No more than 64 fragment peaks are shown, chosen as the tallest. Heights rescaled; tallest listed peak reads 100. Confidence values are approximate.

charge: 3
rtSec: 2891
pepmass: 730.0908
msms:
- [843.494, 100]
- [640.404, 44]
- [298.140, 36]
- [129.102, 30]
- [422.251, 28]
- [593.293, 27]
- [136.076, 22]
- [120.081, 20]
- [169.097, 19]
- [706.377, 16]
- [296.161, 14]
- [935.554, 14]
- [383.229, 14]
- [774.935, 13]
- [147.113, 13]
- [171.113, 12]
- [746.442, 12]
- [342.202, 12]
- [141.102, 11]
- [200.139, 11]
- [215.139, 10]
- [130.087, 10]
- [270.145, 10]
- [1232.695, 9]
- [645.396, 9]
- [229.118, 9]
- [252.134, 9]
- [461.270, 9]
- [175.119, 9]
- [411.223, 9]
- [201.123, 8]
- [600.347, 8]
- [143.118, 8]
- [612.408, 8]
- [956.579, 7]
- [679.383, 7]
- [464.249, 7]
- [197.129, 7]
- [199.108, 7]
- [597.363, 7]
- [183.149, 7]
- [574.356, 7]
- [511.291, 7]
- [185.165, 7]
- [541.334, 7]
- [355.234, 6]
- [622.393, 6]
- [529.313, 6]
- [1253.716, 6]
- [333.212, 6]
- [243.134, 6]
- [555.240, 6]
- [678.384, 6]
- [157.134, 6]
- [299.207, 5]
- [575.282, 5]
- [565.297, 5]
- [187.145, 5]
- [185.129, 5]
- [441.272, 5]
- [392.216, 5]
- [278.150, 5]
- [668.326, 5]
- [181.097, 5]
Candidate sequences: {"AKVELVPPTPAEIPTAIQSVK": 0.99}
Modifications: none; Bonds covered: 13 of 20; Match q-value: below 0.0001; Protein: ATP synthase F(0) complex subunit g, mitochondrial (Atp5mg, Q9CPQ8); Position in protein: 34-54; Species: Mus musculus; Precursor neutral mass: 2187.251 Da; Specificity: one end was not made by the enzyme; Order not fixed by the main ion series: A1-K2, E4-L5, P7-T9, P10-E12, S19-V20
What each peak is: 129.102: y1-H2O, 130.087: y1-NH3, 141.102: b3-H2O 2+, 147.113: y1, 157.134: internal-AI-CO, 169.097: internal-PA, 171.113: internal-PT-CO, 181.097: internal-PT-H2O, 185.129: internal-AI, 197.129: internal-VP, 199.108: internal-PT, 200.139: b2, 201.123: internal-VE-CO, 215.139: internal-EL-CO, 229.118: internal-VE, 243.134: internal-EL, 252.134: internal-TPA-H2O, 270.145: internal-TPA, 278.150: internal-PPT-H2O, 296.161: internal-PPT, 298.140: internal-PAE, 299.207: b3, 333.212: y3, 342.202: internal-VEL, 383.229: internal-IPTA, 411.223: b4-NH3, 422.251: y8 2+, 441.272: internal-VELV, 461.270: y4, 464.249: internal-PPTPA, 511.291: internal-PTAIQ, 541.334: b5, 574.356: y5, 593.293: internal-PPTPAE, 612.408: a6, 622.393: b6-H2O, 640.404: b6, 645.396: y6, 746.442: y7, 774.935: y15 2+, 843.494: y8, 935.554: b9, 956.579: y9, 1232.695: b12, 1253.716: y12

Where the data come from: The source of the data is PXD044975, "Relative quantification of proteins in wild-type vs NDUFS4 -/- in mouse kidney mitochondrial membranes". The sample material stems from Mus musculus. Proteolysis: trypsin. Measured on Q Exactive HF (HCD).